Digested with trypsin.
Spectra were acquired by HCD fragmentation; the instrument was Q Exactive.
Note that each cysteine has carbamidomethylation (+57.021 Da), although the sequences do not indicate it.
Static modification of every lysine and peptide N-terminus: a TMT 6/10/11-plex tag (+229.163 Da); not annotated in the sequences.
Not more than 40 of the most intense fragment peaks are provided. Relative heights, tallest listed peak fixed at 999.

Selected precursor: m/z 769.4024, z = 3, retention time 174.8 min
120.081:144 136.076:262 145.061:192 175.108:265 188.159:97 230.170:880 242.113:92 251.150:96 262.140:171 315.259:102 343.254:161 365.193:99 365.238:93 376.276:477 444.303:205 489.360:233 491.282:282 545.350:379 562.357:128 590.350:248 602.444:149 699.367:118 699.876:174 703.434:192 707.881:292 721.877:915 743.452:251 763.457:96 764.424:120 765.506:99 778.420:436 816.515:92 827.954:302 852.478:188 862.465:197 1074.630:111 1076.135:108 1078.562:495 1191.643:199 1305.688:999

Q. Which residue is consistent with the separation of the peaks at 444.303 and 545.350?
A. Delta = 101.047; match: threonine (T) (residue mass 101.048).

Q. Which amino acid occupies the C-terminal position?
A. V (valine).

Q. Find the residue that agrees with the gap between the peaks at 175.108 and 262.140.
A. The gap amounts to 87.032; the matching residue is serine (S) at residue mass 87.032.

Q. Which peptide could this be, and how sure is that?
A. LTTPTYGDLNHLVSATMSGV (99%)

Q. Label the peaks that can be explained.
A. {"y2": 175.108, "y3": 262.140, "b1": 343.254, "b2": 444.303, "b3": 545.350, "b5": 743.452, "b8": 1078.562, "b9": 1191.643, "b10": 1305.688, "b11(2+)": 721.877, "b12(2+)": 778.420, "b13(2+)": 827.954, "b14-18(2+)": 862.465, "a1": 315.259, "int SG": 145.061, "int HL": 251.150, "int LNH": 365.193, "Y immonium": 136.076, "tag ion": 230.170}